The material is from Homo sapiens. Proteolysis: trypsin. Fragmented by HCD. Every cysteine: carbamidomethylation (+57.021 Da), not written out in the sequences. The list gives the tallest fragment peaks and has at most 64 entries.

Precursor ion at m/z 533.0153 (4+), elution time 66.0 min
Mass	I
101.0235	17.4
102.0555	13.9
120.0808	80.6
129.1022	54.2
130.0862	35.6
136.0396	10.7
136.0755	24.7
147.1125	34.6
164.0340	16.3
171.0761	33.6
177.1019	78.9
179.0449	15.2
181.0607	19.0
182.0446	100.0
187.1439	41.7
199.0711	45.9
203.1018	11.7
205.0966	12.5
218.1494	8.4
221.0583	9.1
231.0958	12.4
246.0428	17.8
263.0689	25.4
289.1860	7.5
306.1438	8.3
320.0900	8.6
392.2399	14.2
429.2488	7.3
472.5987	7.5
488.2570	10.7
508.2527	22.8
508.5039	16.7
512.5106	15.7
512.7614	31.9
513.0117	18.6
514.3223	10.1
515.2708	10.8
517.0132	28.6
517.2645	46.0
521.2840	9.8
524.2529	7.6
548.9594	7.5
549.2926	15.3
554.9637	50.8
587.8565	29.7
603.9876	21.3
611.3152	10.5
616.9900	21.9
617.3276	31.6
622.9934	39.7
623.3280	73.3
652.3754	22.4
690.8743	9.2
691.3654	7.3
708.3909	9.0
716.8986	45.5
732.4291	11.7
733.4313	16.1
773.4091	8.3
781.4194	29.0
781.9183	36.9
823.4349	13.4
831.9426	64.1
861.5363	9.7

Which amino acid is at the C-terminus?
Lysine, i.e. K.

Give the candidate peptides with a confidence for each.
{"DM[Oxidation]GFTEEEFKRLNINAAK": 0.99}

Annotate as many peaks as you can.
102.0555: Imm-E
120.0808: Imm-F
129.1022: y1-18
130.0862: y1-17
147.1125: y1
199.0711: b2-64
218.1494: y2
263.0689: b2
289.1860: y3
306.1438: internal-GFT
320.0900: b3
392.2399: y10(3+)
514.3223: y9(2+)
517.0132: p-64(4+)
517.2645: p-64(4+) iso1
521.2840: y13(3+)
554.9637: y14(3+)
587.8565: y10(2+)
603.9876: y15(3+)
622.9934: y16(3+)
623.3280: y16(3+) iso1
652.3754: y11(2+)
708.3909: y12-17(2+)
716.8986: y12(2+)
781.4194: y13(2+)
781.9183: y13(2+) iso1
823.4349: y14-17(2+)
831.9426: y14(2+)

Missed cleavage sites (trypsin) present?
Cleavage did not occur after K10 and R11; the total is 2.

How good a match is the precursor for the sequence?
The m/z should be 533.0138 in theory, so the error is +2.9 ppm.

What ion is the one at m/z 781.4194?
Assignment for m/z 781.4194: y13(2+), i.e. the last 13 residues (EEEFKRLNINAAK), charge 2+.

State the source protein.
Adenosine deaminase (ADA, P00813), residues 314 to 331.